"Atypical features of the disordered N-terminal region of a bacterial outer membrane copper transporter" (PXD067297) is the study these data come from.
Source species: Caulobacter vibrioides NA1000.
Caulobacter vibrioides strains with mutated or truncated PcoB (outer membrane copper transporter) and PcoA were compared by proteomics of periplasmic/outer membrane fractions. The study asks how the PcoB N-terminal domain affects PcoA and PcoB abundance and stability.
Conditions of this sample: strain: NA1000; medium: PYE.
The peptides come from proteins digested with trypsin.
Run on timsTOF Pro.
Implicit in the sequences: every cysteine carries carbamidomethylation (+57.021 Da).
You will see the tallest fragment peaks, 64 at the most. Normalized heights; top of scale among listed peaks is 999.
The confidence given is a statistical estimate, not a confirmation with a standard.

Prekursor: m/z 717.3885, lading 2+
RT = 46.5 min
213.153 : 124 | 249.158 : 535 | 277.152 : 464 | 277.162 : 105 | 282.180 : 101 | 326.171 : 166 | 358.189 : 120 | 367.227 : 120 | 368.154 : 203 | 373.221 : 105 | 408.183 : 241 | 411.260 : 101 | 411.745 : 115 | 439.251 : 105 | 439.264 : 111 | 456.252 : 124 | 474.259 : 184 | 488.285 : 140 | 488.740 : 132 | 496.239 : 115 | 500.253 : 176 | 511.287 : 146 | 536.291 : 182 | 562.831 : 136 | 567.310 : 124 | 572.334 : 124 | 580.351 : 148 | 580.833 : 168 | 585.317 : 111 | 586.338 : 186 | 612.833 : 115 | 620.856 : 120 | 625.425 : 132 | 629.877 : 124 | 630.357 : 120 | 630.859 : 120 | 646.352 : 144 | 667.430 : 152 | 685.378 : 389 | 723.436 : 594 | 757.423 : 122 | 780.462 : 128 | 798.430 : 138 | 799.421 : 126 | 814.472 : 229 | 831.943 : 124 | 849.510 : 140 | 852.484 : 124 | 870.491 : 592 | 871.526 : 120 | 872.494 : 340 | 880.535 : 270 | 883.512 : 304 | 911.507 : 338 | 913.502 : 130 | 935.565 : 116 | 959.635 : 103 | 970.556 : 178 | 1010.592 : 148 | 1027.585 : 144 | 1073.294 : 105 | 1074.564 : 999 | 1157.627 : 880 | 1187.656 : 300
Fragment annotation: a2 at 249.158, b2 at 277.152, PID internal at 326.171, b11-H2O^2+ at 585.317, y6 at 685.378, y8-H2O at 852.484, y8 at 870.491, b10 at 1074.564, y11 at 1157.627, b11 at 1187.656
Matches:
* YLMGVGKPIDLVE [favoured]
Measured neutral mass: 1432.762 Da